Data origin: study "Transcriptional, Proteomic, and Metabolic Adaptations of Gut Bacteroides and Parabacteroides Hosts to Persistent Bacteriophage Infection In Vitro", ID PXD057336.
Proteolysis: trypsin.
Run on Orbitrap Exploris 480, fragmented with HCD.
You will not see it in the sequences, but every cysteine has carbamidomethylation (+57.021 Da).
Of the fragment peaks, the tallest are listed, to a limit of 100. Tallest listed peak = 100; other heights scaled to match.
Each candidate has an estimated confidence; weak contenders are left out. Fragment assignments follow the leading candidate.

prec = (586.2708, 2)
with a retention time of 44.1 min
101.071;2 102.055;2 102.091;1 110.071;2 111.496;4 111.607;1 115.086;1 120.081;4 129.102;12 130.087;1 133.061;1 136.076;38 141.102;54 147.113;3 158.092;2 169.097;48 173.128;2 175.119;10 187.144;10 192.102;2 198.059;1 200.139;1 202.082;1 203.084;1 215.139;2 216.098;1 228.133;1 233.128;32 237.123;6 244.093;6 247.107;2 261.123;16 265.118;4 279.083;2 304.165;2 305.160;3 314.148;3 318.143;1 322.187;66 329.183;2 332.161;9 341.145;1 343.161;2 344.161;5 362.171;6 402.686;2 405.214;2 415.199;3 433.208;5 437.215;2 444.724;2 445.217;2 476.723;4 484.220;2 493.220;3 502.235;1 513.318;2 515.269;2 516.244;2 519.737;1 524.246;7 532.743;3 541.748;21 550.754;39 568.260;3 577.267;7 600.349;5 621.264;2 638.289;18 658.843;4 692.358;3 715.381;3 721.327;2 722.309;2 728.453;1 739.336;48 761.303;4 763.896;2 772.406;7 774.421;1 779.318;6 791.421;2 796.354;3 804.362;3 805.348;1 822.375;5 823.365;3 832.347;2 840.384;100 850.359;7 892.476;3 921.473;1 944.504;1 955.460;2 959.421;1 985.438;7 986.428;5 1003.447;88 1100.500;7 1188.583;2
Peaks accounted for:
175.119	y1 +R
322.187	y2 +F
437.215	y3 +D
524.246	y4 +S
638.289	y5 +N
739.336	y6 +T
840.384	y7 +T
1003.447	y8 +Y
1100.500	y9 +P
550.754	y9^2
169.097	b2 +AP
332.161	b3 +Y
433.208	b4 +T
850.359	b8
158.092	y1-17
305.160	y2-17
621.264	y5-17
721.327	y6-18
722.309	y6-17
822.375	y7-18
823.365	y7-17
985.438	y8-18
986.428	y8-17
493.220	y8-18^2
541.748	y9-18^2
314.148	b3-18
415.199	b4-18
516.244	b5-18
832.347	b8-18
141.102	a2
304.165	a3
405.214	a4
577.267	parent-18^2
202.082	internal-NS
216.098	internal-TN
233.128	internal-PY-28
237.123	internal-YT-28
247.107	internal-YT-18
261.123	internal-PY
265.118	internal-YT
344.161	internal-PYT-18
362.171	internal-PYT
120.081	immonium F
136.076	immonium Y
Best candidate: APYTTNSDFR, 99%
Modifications: none
Elemental formula: C51H74N14O18
Monoisotopic mass: 1170.5306 Da
Matched intensity: 83%
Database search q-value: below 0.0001
Observed mass: 1170.527 Da
Residues whose order the peaks leave open: none
Another precursor seems to contribute: TLNLKDESEKSIQPR, charge 3, m/z 586.65; its peaks: b2 215.139, b3 329.183, y4 513.318, y5 600.349, y10 1188.583